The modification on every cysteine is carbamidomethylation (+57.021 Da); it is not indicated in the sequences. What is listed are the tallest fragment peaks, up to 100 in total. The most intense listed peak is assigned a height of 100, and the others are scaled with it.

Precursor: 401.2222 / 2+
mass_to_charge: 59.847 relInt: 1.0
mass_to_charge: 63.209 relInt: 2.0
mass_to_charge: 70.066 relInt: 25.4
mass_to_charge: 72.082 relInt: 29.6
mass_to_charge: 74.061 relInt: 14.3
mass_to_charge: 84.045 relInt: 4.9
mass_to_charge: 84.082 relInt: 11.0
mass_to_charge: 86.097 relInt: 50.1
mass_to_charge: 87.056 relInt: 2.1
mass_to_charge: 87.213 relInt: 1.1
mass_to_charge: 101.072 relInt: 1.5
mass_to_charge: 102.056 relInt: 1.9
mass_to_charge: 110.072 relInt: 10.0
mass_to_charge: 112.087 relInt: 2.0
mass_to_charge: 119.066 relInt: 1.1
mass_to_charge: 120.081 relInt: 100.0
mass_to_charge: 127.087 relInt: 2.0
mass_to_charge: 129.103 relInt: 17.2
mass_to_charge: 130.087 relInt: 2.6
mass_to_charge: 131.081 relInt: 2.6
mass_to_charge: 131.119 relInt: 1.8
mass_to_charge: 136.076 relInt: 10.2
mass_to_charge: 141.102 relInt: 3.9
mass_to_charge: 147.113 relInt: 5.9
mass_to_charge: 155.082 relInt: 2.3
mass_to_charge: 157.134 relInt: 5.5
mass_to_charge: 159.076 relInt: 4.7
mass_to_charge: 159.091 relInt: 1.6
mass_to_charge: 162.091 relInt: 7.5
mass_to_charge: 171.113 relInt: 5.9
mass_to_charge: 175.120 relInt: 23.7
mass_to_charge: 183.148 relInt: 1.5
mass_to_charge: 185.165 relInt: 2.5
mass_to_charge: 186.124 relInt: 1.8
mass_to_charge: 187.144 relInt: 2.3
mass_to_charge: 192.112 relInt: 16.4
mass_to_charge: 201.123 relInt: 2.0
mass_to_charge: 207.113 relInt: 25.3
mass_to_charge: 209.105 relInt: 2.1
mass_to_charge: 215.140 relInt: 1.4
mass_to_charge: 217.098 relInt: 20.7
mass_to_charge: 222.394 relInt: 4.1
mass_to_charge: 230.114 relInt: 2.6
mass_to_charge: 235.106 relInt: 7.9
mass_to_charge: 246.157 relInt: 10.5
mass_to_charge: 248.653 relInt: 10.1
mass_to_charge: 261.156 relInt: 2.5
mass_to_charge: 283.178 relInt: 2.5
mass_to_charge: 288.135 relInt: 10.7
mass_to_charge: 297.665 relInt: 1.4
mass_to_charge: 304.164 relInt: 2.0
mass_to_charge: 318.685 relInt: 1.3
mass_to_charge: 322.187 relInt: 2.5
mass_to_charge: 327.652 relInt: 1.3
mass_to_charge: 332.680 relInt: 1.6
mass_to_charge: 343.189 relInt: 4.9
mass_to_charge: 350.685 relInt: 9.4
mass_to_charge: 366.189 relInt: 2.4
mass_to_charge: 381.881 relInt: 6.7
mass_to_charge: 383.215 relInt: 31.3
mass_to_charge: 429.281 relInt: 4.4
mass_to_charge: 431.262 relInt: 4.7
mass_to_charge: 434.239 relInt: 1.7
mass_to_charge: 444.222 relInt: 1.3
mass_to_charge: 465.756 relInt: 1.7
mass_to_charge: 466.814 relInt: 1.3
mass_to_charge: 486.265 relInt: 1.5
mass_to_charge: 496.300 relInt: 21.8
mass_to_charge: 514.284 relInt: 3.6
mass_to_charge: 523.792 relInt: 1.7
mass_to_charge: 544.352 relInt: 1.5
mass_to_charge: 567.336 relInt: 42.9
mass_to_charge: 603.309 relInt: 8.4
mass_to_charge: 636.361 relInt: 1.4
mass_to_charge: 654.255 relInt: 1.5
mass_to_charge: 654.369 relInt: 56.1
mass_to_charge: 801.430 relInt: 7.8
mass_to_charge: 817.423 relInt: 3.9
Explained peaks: 175.120: y1; 246.157: y2; 383.215: y3; 496.300: y4; 248.653: y4++; 567.336: y5; 654.369: y6; 235.106: b2; 366.189: y3-NH3; 636.361: y6-H2O; 318.685: y6-H2O++; 217.098: b2-H2O; 288.135: b3-H2O; 207.113: a2; 131.081: int SA-CO; 159.076: int SA; 209.105: int HA; 322.187: int ALH; 86.097: L/I immonium; 110.072: H immonium; 112.087: R-NH3 immonium; 120.081: F immonium
Peptide matches:
- FSALHAR (99%)
Mods: none
Formula: C36H56N12O9
Error: +0.7 ppm
Explained intensity: 62%
Bonds covered: 6 of 6
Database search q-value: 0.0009
Protein match: Biotin carboxylase (SMACR_09567, A0A8S8ZG96)
Observed mass: 800.430 Da
Termini: one end was not made by the enzyme

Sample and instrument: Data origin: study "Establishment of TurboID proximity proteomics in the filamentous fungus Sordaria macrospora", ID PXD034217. Organism(s): Sordaria macrospora. Proteolysis was carried out with trypsin. Run on Q Exactive HF. Charge deconvolution was applied to those fragments whose charge was readable.